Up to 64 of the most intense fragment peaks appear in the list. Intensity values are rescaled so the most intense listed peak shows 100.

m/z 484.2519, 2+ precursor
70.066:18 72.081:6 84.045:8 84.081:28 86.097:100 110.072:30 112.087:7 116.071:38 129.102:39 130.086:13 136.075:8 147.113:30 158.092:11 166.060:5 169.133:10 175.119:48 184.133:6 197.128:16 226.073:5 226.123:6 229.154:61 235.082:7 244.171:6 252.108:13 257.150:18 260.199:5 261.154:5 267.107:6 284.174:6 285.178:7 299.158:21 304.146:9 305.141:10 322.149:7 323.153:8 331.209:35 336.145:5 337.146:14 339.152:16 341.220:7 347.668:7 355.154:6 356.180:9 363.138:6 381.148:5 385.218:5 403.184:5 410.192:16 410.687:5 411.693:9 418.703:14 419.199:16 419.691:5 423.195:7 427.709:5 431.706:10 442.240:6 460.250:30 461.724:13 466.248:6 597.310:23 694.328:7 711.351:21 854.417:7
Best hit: IE(me)NHEGVR
How sure: good, 90%
PTMs: methylation on E2; Chemical formula: C40H66N14O14; Cleavages seen: 6 of 7; Protein match: Pyruvate kinase PKM (Pkm, P52480); Location: 271-278; Stretches of unproven order: G6-V7
Identified fragments:
72.081,imm V
84.045,imm E-H2O
86.097,imm L/I
110.072,imm H
112.087,imm R-NH3
158.092,y_1-NH3
175.119,y_1
229.154,a_2
252.108,internal-NH
257.150,b_2
267.107,internal-HE
299.158,y_5 2+
331.209,y_3
339.152,b_6-NH3 2+
356.180,y_6 2+
418.703,y_7-H2O 2+
419.199,y_7-NH3 2+
423.195,internal-HEGV
427.709,y_7 2+
442.240,y_4-H2O
460.250,y_4
597.310,y_5
711.351,y_6
854.417,y_7

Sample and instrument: The sample material stems from Mus musculus. Sample conditions: strain: C57BL/6J; material: retina; extract: global proteome (no glycan enrichment). Proteins were cut into peptides with trypsin. Acquisition: HCD on LTQ Orbitrap Velos.